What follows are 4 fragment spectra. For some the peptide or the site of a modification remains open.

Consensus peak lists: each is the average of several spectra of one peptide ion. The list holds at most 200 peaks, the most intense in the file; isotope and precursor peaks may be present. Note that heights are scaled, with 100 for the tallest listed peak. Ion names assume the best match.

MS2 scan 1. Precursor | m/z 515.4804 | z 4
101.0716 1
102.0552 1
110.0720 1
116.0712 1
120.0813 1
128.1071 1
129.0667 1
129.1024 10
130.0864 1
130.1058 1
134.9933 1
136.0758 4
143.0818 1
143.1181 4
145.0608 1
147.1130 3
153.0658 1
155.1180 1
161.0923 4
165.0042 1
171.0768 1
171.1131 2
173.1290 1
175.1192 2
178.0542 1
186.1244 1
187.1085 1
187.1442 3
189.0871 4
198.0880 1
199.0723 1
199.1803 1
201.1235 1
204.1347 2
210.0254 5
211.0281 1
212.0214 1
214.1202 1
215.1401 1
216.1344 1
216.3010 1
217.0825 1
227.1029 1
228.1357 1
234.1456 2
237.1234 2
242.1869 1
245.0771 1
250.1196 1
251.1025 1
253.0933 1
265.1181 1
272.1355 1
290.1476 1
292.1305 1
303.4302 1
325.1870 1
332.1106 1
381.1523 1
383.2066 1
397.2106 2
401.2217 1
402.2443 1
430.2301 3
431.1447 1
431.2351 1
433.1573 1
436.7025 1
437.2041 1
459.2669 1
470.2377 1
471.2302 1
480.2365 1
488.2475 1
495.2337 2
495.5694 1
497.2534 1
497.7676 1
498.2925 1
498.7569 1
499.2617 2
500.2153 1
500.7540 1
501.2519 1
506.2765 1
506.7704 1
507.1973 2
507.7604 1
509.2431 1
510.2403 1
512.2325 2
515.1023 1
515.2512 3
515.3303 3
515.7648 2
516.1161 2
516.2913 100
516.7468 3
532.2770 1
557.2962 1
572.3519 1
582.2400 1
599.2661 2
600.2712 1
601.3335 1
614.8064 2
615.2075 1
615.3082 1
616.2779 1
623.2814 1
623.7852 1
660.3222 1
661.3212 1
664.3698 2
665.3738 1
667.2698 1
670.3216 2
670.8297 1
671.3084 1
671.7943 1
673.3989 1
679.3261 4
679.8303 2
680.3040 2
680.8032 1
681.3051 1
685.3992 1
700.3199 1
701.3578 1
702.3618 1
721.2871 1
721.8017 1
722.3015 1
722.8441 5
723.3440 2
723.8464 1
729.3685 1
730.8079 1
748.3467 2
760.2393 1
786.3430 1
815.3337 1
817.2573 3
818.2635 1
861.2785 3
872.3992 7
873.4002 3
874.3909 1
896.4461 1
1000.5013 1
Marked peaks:
| m/z | ion |
|---|---|
| 110.0720 | imm H |
| 129.1024 | y1-H2O |
| 130.0864 | y1-NH3 |
| 130.1058 | y1-H2O M+1 |
| 136.0758 | imm Y |
| 147.1130 | y1 |
| 186.1244 | b2 |
| 216.1344 | y2-H2O |
| 234.1456 | y2 |
| 383.2066 | b4-H2O |
| 397.2106 | y3 |
| 401.2217 | b4 |
| 470.2377 | b5-H2O |
| 488.2475 | b5 |
| 512.2325 | y4 |
| 582.2400 | y5-NH3 |
| 599.2661 | y5 |
| 600.2712 | y5 M+1 |
| 601.3335 | b6 |
| 623.2814 | b11^2 |
| 623.7852 | b11^2 M+1 |
| 671.7943 | b12-NH3^2 |
| 680.3040 | b12^2 |
| 680.8032 | b12^2 M+1 |
| 681.3051 | b12^2 M+2 |
| 700.3199 | y6 |
| 721.2871 | y12-NH3^2 |
| 786.3430 | y13^2 |
Peptide call: KGNTSLYDHN[+0.9840]NNTSDYSK
Estimated confidence: 50%
Other contenders: KGNTSLYDHNN[+0.9840]NTSDYSK (40%); KGNTSLYDHNNN[+0.9840]TSDYSK (10%)

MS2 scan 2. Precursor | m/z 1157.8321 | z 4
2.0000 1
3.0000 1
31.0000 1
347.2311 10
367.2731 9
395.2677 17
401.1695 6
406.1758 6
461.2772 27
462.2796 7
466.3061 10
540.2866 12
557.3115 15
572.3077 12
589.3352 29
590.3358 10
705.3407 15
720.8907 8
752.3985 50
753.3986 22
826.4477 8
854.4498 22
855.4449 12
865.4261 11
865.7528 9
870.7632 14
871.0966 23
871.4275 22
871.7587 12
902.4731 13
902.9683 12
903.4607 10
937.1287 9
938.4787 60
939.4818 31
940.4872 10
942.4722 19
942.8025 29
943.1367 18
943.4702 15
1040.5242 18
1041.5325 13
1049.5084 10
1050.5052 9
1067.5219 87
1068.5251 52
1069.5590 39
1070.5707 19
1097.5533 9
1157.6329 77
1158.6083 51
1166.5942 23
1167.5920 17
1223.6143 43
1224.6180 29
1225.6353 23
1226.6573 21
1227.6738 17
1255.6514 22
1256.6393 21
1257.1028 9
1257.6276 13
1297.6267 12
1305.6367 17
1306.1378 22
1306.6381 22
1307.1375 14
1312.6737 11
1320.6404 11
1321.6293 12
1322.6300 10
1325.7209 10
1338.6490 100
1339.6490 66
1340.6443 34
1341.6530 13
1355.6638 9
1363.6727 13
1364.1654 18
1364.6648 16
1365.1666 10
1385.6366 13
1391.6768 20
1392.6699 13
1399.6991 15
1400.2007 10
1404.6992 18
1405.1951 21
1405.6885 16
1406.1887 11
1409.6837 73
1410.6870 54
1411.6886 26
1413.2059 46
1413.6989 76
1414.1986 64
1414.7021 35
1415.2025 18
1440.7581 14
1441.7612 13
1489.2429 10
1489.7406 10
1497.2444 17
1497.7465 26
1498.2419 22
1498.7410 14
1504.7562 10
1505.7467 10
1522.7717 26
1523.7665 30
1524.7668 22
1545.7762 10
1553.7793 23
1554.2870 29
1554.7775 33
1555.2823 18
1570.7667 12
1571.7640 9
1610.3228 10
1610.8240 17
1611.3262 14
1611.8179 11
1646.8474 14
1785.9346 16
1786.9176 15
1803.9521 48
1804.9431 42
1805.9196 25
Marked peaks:
| m/z | ion |
|---|---|
| 347.2311 | y3 |
| 395.2677 | internal PAIL |
| 406.1758 | internal YQN |
| 461.2772 | y4 |
| 462.2796 | y4 M+1 |
| 466.3061 | internal PAILA |
| 572.3077 | y5-NH3 |
| 589.3352 | y5 |
| 590.3358 | y5 M+1 |
| 752.3985 | y6 |
| 753.3986 | y6 M+1 |
| 826.4477 | b8 |
| 938.4787 | y7 |
| 939.4818 | y7 M+1 |
| 940.4872 | y7 M+2 |
| 1049.5084 | y8-H2O |
| 1050.5052 | y8-H2O M+1 |
| 1067.5219 | y8 |
| 1068.5251 | y8 M+1 |
| 1166.5942 | y9 |
| 1167.5920 | y9 M+1 |
| 1223.6143 | y10 |
| 1224.6180 | y10 M+1 |
| 1225.6353 | y10 M+2 |
| 1226.6573 | y10 M+3 |
| 1320.6404 | y11-NH3 |
| 1321.6293 | y11-NH3 M+1 |
| 1322.6300 | y11-NH3 M+2 |
| 1325.7209 | b13 |
| 1355.6638 | b25-NH3^2 |
| 1391.6768 | y12-NH3 |
| 1392.6699 | y12-NH3 M+1 |
| 1489.2429 | b28-NH3^2 |
| 1489.7406 | b28-NH3^2 M+1 |
| 1504.7562 | y13-NH3 |
| 1505.7467 | y13-NH3 M+1 |
| 1545.7762 | b29-NH3^2 |
| 1785.9346 | y16-NH3 |
| 1786.9176 | y16-NH3 M+1 |
Peptide call: KPPFPATSGAWGKPTC[+57.0215]VNNVETLC[+57.0215]NVPAILANGVEWYQNISK
Estimated confidence: 90%
Other contenders: none
Mods: carbamidomethylation on C16 and carbamidomethylation on C24 | Order taken from the database: K1-S8, G9-K13, P14-N32, I40-K42

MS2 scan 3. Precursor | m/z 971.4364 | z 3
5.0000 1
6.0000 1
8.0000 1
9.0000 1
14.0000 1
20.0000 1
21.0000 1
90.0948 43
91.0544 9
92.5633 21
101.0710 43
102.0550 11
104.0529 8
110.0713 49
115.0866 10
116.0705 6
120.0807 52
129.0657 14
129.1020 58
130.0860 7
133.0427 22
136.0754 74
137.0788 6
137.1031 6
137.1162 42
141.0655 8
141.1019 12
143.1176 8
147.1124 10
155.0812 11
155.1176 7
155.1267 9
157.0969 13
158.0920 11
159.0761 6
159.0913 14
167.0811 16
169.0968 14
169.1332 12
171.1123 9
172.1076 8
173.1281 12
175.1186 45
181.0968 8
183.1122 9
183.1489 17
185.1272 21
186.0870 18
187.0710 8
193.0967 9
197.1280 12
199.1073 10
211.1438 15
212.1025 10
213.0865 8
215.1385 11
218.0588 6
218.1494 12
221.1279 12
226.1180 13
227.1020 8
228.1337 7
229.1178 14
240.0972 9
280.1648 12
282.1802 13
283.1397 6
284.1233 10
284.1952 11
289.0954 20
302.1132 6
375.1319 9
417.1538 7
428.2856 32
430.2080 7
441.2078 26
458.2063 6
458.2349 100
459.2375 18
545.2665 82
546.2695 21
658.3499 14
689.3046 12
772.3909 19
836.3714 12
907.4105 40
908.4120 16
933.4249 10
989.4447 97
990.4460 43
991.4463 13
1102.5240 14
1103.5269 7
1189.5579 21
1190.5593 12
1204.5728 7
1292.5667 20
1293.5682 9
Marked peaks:
| m/z | ion |
|---|---|
| 101.0710 | imm Q |
| 102.0550 | imm E |
| 104.0529 | imm M |
| 120.0807 | imm F |
| 133.0427 | imm C(cam) |
| 158.0920 | b2^2 |
| 159.0913 | imm W |
| 175.1186 | y1 |
| 181.0968 | y3^2 |
| 284.1233 | internal PGE |
| 375.1319 | internal DMQ |
| 417.1538 | internal C[+57.0215]QQ |
| 430.2080 | b3 |
| 441.2078 | y4-NH3 |
| 458.2063 | y8-NH3^2 |
| 458.2349 | y4 |
| 459.2375 | y4 M+1 |
| 545.2665 | y5 |
| 546.2695 | y5 M+1 |
| 658.3499 | y6 |
| 689.3046 | b5 |
| 772.3909 | y7 |
| 836.3714 | b6 |
| 907.4105 | b7 |
| 908.4120 | b7 M+1 |
| 989.4447 | y9 |
| 990.4460 | y9 M+1 |
| 991.4463 | y9 M+2 |
| 1102.5240 | y10 |
| 1103.5269 | y10 M+1 |
| 1189.5579 | y11 |
| 1190.5593 | y11 M+1 |
| 1204.5728 | b10 |
| 1292.5667 | y12 |
| 1293.5682 | y12 M+1 |
Peptide call: KWDMQFAPSIC[+57.0215]QQCSIGC[+57.0215]NISPGER
Estimated confidence: 99%
Other contenders: none
Mods: carbamidomethylation on C11 and carbamidomethylation on C18 | Order taken from the database: K1-W2, M4-Q5, P8-I10, C11-Q13, G17-C18, G23-E24

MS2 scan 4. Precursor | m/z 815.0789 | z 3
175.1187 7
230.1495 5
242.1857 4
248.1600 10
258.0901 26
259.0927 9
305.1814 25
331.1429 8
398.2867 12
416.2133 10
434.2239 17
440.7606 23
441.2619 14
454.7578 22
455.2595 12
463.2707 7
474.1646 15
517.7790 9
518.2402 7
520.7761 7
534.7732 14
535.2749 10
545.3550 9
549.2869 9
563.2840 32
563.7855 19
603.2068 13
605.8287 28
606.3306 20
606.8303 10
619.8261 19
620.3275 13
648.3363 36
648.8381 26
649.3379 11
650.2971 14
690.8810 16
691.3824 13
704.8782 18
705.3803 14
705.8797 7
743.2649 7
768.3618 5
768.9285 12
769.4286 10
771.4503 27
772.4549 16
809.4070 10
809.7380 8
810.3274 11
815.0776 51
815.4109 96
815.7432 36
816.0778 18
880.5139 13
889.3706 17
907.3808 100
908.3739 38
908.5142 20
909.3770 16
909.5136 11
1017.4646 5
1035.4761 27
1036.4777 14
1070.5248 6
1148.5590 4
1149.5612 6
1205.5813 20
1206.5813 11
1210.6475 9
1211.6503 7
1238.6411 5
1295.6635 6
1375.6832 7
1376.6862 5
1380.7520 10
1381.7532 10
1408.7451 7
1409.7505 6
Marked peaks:
| m/z | ion |
|---|---|
| 230.1495 | y2-H2O |
| 242.1857 | b2 |
| 248.1600 | y2 |
| 258.0901 | internal PC[+57.0215] |
| 259.0927 | internal EE |
| 305.1814 | y3 |
| 331.1429 | internal C[+57.0215]GI |
| 398.2867 | b3 |
| 416.2133 | y4-H2O |
| 434.2239 | y4 |
| 454.7578 | b7^2 |
| 455.2595 | b7^2 M+1 |
| 474.1646 | internal PC[+57.0215]SE |
| 518.2402 | y9^2 |
| 534.7732 | b8^2 |
| 535.2749 | b8^2 M+1 |
| 545.3550 | b4 |
| 603.2068 | internal PC[+57.0215]SEE |
| 619.8261 | b10^2 |
| 620.3275 | b10^2 M+1 |
| 648.3363 | b11^2 |
| 648.8381 | b11^2 M+1 |
| 649.3379 | b11^2 M+2 |
| 650.2971 | y6 |
| 704.8782 | b12^2 |
| 705.3803 | b12^2 M+1 |
| 705.8797 | b12^2 M+2 |
| 768.3618 | y14^2 |
| 768.9285 | b13^2 |
| 769.4286 | b13^2 M+1 |
| 771.4503 | b6 |
| 772.4549 | b6 M+1 |
| 809.4070 | parent-NH3^3 |
| 809.7380 | parent-NH3^3 M+1 |
| 810.3274 | y7 |
| 815.0776 | parent^3 |
| 815.4109 | parent^3 M+1 |
| 815.7432 | parent^3 M+2 |
| 816.0778 | parent^3 M+3 |
| 880.5139 | a7 |
| 889.3706 | y8-H2O |
| 907.3808 | y8 |
| 908.3739 | y8 M+1 |
| 908.5142 | b7 |
| 909.3770 | y8 M+2 |
| 909.5136 | b7 M+1 |
| 1017.4646 | y9-H2O |
| 1035.4761 | y9 |
| 1036.4777 | y9 M+1 |
| 1148.5590 | y10 |
| 1149.5612 | y20-NH3^2 |
| 1205.5813 | y11 |
| 1206.5813 | y11 M+1 |
| 1210.6475 | a10 |
| 1211.6503 | a10 M+1 |
| 1238.6411 | b10 |
| 1295.6635 | b11 |
| 1375.6832 | y13 |
| 1376.6862 | y13 M+1 |
| 1380.7520 | a12 |
| 1381.7532 | a12 M+1 |
| 1408.7451 | b12 |
| 1409.7505 | b12 M+1 |
Peptide call: KIRFPEHC[+57.0215]GIGIKPC[+57.0215]SEEGTK
Estimated confidence: 99%
Other contenders: none
Mods: carbamidomethylation on C8 and carbamidomethylation on C15 | Order taken from the database: K1-I2, P5-E6, G9-I10, S16-E17, T20-K21

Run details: Sample: Escherichia coli. Fragmentation was done with HCD.